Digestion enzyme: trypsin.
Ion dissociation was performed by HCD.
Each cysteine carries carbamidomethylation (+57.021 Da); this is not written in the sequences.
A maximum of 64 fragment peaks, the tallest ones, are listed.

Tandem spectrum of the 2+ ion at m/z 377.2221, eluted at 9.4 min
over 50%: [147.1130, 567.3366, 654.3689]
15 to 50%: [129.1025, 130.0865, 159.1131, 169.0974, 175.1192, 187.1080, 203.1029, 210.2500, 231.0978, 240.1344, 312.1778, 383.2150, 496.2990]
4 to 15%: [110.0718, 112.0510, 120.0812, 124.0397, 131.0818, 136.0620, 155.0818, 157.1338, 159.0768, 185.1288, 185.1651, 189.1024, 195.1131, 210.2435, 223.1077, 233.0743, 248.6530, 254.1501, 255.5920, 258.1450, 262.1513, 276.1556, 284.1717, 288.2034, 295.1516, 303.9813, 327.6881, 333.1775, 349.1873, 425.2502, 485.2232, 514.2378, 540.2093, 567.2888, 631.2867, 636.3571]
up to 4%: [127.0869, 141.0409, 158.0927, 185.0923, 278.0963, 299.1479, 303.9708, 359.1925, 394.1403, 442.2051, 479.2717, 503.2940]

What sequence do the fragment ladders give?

The precursor's neutral mass is 752.430 Da, given m/z 377.2221 and charge 2+.

Stepping through the y ions from the C-terminus, beginning from water plus a proton (19.018):
y1 175.1192: +156.1014 = R
y2 312.1778: +137.0586 = H
y3 383.2150: +71.0372 = A
y4 496.2990: +113.0840 = L/I
y5 567.3366: +71.0376 = A
y6 654.3689: +87.0323 = S
MH+ minus the last y ion: 99.07 = V

The b series is read from the N-terminus and starts from a proton (1.007):
b2 187.1080: +186.1007 = possibly S + V
b3 258.1450: +71.0370 = A

It matches VSAIAHR, which is 752.429 Da by calculation. The masses do not tell L from I, so that choice is not read from the ladders.

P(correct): 0.99
Matched peaks:
H immonium	110.0718
internal SA-28	131.0818
internal AI-28	157.1338
y1-17	158.0927
internal SA	159.0768
a2	159.1131
b2-18	169.0974
y1	175.1192
internal AI	185.1288
b2	187.1080
b3-18	240.1344
y4^2+	248.6530
b3	258.1450
y5^2+	284.1717
y2-17	295.1516
y2	312.1778
y6^2+	327.6881
y3	383.2150
y4-17	479.2717
y4	496.2990
y5	567.3366
y6-18	636.3571
y6	654.3689